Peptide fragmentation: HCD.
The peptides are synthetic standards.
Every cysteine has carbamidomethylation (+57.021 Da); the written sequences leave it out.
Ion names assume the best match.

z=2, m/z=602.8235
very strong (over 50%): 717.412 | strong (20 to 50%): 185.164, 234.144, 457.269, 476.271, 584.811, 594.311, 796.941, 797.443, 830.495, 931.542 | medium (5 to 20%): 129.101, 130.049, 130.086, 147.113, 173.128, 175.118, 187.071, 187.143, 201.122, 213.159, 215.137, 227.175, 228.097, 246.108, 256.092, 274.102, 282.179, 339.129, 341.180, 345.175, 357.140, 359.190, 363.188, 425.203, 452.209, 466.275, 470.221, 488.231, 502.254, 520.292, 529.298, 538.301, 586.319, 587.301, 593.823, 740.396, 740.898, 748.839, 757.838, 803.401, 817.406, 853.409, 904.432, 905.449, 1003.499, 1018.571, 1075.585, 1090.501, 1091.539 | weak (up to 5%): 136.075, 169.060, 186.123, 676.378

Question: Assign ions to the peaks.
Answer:
y1	147.113
y2	234.144
y3	363.188
y4	476.271
y6	717.412
y7	830.495
y8	931.542
y8^2	466.275
y9	1018.571
y10^2	538.301
b2	187.071
b3	274.102
b5	488.231
y1-18	129.101
y1-17	130.086
y3-18	345.175
y5-18	586.319
y5-17	587.301
y8-18^2	457.269
y10-18^2	529.298
b2-18	169.060
b3-18	256.092
b4-18	357.140
b5-18	470.221
a3	246.108
parent-18^2	593.823
parent-17^2	594.311
int(TL-28)	187.143
int(TL)	215.137
int(LL)	227.175
int(GSTL)	359.190

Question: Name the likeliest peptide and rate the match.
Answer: EGSTLLQIESK
Estimated probability: 99%

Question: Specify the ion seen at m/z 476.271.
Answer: Ion y4 is the peak at m/z 476.271: the last 4 residues (IESK), charge 1+.